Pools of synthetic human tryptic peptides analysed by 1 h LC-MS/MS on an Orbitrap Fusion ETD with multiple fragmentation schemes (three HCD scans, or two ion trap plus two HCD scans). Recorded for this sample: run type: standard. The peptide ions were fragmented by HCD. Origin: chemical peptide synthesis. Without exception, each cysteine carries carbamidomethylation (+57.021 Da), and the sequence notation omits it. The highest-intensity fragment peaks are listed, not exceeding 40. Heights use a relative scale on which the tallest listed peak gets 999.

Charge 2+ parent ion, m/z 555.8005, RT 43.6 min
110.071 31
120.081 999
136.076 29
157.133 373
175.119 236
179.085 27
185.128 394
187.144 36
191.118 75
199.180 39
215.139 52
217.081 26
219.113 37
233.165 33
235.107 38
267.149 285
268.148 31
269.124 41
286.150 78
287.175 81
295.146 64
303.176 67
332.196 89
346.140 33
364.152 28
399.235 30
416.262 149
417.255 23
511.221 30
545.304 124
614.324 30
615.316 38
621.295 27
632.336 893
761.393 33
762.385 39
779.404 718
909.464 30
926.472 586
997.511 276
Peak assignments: 120.081 is imm. F | 157.133 is a2 | 175.119 is y1 | 185.128 is b2 | 191.118 is internal-AF-CO | 217.081 is internal-SE | 219.113 is internal-AF | 235.107 is internal-FS | 267.149 is internal-FF-CO | 286.150 is y2-NH3 | 295.146 is internal-FF | 303.176 is y2 | 332.196 is b3 | 346.140 is internal-FSE-H2O | 364.152 is internal-FSE | 399.235 is y3-NH3 | 416.262 is y3 | 511.221 is internal-FFSE | 545.304 is y4 | 614.324 is y5-H2O | 632.336 is y5 | 761.393 is y6-H2O | 762.385 is y6-NH3 | 779.404 is y6 | 926.472 is y7 | 997.511 is y8
Top hit: LAFFSEIQR 99%
Molecular formula: C52H79N13O14 | Bond coverage: 8 of 8